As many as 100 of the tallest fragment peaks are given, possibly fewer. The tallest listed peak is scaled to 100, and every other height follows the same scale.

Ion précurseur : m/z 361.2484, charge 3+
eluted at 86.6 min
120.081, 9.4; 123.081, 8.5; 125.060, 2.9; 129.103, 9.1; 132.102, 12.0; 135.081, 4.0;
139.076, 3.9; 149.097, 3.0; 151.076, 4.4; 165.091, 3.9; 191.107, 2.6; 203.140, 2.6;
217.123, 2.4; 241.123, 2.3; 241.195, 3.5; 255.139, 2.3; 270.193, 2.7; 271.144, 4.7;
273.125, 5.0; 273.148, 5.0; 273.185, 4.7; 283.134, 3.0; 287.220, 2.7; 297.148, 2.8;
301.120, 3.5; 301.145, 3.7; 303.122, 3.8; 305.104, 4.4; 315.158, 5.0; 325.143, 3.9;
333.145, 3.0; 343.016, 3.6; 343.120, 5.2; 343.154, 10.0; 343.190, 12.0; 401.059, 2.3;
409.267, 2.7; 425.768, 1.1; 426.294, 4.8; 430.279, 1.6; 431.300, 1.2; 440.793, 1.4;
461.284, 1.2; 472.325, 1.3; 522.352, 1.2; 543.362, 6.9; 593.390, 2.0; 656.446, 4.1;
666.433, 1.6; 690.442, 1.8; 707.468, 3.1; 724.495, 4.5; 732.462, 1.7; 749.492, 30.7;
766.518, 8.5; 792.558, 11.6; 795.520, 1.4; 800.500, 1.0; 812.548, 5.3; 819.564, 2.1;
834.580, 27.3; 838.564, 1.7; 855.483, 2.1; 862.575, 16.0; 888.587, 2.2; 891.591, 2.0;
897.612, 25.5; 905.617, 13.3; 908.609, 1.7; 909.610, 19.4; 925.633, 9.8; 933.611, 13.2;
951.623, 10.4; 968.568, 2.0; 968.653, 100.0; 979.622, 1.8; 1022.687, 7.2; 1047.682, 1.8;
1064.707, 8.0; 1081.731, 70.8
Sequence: unassigned
Observed mass: 1080.723 Da

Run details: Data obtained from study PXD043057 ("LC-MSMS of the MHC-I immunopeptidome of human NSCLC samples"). Origin (species): Homo sapiens. Experimental condition: material: lung tumor tissue; clinical group: non-small cell lung carcinoma; extract: MHC class I immunoprecipitation (W6/32), eluted peptides. Digestion enzyme: none used. Run on orbitrap.